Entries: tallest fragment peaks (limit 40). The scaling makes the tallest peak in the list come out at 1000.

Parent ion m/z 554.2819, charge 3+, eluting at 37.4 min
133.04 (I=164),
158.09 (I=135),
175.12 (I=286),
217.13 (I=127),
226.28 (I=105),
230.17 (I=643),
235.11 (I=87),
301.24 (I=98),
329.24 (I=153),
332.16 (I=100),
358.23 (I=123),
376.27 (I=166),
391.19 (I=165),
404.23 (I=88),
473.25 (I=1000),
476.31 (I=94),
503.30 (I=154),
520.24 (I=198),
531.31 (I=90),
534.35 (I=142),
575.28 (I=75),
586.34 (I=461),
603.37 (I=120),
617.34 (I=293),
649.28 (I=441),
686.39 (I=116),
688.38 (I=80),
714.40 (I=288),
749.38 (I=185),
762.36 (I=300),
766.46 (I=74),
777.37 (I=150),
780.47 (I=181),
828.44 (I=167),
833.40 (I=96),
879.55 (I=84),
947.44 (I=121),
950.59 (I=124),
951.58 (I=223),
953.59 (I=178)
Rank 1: [TMT6plex]-QDLQNALEESER, 99%
Modifications: a TMT 6/10/11-plex tag on the N-terminus
Calculated mass: 1659.8267 Da
Matched intensity: 56%
Bond coverage: 10 of 11
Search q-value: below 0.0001
Source protein: Ankycorbin (RAI14, Q9P0K7)
Residues: 537-548
Residues the ladder does not order: S10-E11
Labelled peaks:
y1+ +R: 175.12
y3+ +SE: 391.19
y4+ +E: 520.24
y5+ +E: 649.28
y6+ +L: 762.36
y7+ +A: 833.40
y8+ +N: 947.44
b1+ +[TMT6plex]-Q: 358.23
b2+ +D: 473.25
b3+ +L: 586.34
b4+ +Q: 714.40
b5+ +N: 828.44
y1-NH3+: 158.09
whole tag: 230.17

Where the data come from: The sample comes from Homo sapiens. The sample: strain: SaOS-2; material: osteosarcoma cells; tmt mix: MST4 overexpression and empty vector control, three replicates each. Cleaved with trypsin. Mass spectrometer: Orbitrap Fusion. Fragmentation method: HCD.